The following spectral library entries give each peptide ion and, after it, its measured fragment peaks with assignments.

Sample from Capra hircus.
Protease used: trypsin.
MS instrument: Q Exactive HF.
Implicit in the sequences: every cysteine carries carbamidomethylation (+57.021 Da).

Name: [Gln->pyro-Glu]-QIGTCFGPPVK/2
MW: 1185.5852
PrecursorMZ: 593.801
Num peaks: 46
84.081 15 Imm-K-NH3
86.097 100 Imm-L/I
102.055 6
120.081 44 Imm-F
129.102 19 y1-H2O
133.043 8 Imm-C(cam)
136.076 22
147.113 19 y1
173.128 6
197.128 12 a2
201.123 11
225.123 4 b2
229.118 3
233.164 3
235.108 3
244.165 5
252.134 2 GPP internal
285.009 5
294.181 3 PPV internal
301.096 3
312.192 3
323.207 2
343.233 5 y3
351.203 2 GPPV internal
355.069 10
365.181 8 b4-H2O
382.208 4
383.192 6 b4
400.219 2
402.707 2 y7^2+
434.203 4
440.286 15 y4
472.737 3 y9-H2O^2+
495.256 1
497.308 18 y5
525.213 2 b5-H2O
532.286 2
611.350 1
644.375 14 y6
755.408 1
759.365 2
804.406 10 y7
816.491 2
872.447 1
959.504 1
962.477 1 y9
Probability correct: 0.99